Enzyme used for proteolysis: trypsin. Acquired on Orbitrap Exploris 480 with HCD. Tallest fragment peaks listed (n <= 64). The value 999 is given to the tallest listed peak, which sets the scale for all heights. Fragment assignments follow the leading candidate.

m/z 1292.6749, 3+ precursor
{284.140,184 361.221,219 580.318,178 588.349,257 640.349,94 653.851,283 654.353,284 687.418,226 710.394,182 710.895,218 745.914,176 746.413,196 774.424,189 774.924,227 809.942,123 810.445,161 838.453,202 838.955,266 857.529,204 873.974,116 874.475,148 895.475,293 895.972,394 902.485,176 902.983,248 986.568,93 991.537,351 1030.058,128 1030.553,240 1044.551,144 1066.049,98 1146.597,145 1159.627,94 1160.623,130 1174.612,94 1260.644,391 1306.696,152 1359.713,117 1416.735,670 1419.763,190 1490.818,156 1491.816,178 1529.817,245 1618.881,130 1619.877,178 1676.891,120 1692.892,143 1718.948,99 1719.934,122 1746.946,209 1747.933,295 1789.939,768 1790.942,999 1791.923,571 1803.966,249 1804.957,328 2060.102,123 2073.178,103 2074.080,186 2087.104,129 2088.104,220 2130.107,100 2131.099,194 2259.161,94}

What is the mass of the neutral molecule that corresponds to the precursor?
Taking the proton mass 1.00728 off the m/z and then multiplying by 3 gives 3875.003 Da.

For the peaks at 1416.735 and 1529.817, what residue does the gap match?
They sit 113.082 apart, and that matches leucine or isoleucine (L/I) (residue mass 113.084).

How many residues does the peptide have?
A total of 36 residues.

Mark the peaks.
[(361.22, "y3 +SVR"), (588.35, "y5 +NL"), (687.42, "y6 +V"), (857.53, "y8 +GI"), (986.57, "y9 +E"), (1146.60, "y10 +C[+57.0215]"), (1260.64, "y11 +N"), (1359.71, "y12 +V"), (1416.74, "y13 +G"), (1529.82, "y14 +L"), (1692.89, "y15 +Y"), (1789.94, "y16 +P"), (895.48, "y16(2+)"), (2130.11, "y19 +GPW"), (991.54, "b8"), (1159.63, "b10 +PA"), (580.32, "b10(2+)"), (1306.70, "b11 +F"), (653.85, "b11(2+)"), (710.39, "b12(2+) +L"), (1490.82, "b13 +A"), (745.91, "b13(2+)"), (774.42, "b14(2+) +G"), (1618.88, "b15 +A"), (809.94, "b15(2+)"), (838.45, "b16(2+) +G"), (1746.95, "b17 +A"), (873.97, "b17(2+)"), (1803.97, "b18 +G"), (902.49, "b18(2+)"), (2087.10, "b20 +PW"), (1718.95, "a17"), (284.14, "int. PW"), (654.35, "b11(2+) isotope"), (710.90, "b12(2+) isotope"), (746.41, "b13(2+) isotope"), (774.92, "b14(2+) isotope"), (810.45, "b15(2+) isotope"), (838.96, "b16(2+) isotope"), (874.48, "b17(2+) isotope"), (895.97, "y16(2+) isotope"), (902.98, "b18(2+) isotope"), (1160.62, "b10 isotope"), (1491.82, "b13 isotope"), (1619.88, "b15 isotope"), (1790.94, "y16 isotope"), (1804.96, "b18 isotope"), (2088.10, "b20 isotope"), (2131.10, "y19 isotope")]

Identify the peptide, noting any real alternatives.
* LLEHLNRDPAFLAGAGAGPWPYLGVNC[+57.0215]EGIVNLSVR [99%]

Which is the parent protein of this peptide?
DUF1907 domain-containing protein (101745847, A0A8R2QUA0), residues 117 to 152.

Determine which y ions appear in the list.
y3, y5, y6, y8, y9, y10, y11, y12, y13, y14, y15, y16 and y19.